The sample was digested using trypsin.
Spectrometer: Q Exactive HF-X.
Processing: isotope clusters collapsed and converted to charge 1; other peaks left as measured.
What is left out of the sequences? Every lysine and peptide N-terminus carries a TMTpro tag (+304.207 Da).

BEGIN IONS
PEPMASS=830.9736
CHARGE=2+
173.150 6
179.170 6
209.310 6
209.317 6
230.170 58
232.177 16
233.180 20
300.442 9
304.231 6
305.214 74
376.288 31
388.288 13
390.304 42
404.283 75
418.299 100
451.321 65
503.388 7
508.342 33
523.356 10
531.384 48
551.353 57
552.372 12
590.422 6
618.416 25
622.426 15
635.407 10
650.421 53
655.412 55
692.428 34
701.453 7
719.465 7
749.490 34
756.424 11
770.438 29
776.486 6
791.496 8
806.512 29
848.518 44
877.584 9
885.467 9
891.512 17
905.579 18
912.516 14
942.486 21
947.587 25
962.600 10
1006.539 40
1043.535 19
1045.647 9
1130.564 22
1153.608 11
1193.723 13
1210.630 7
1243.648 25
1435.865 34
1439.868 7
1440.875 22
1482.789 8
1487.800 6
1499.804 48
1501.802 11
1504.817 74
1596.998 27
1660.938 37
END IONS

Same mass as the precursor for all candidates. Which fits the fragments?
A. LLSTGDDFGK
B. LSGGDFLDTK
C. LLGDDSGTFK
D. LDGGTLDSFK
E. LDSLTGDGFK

Which one? A, LLSTGDDFGK.

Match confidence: firm
Peak identities: {"418.299": "b1", "305.214": "tag ion", "451.321": "y1", "655.412": "y3", "531.384": "b2", "390.304": "a1", "1006.539": "b7", "1660.938": "prec", "508.342": "y2", "770.438": "y4", "618.416": "b3", "1243.648": "y9", "1130.564": "y8", "942.486": "y6", "1043.535": "y7", "891.512": "b6", "1153.608": "b8", "885.467": "y5", "1210.630": "b9", "719.465": "b4", "503.388": "a2", "701.453": "b4-H2O", "590.422": "a3", "776.486": "b5"}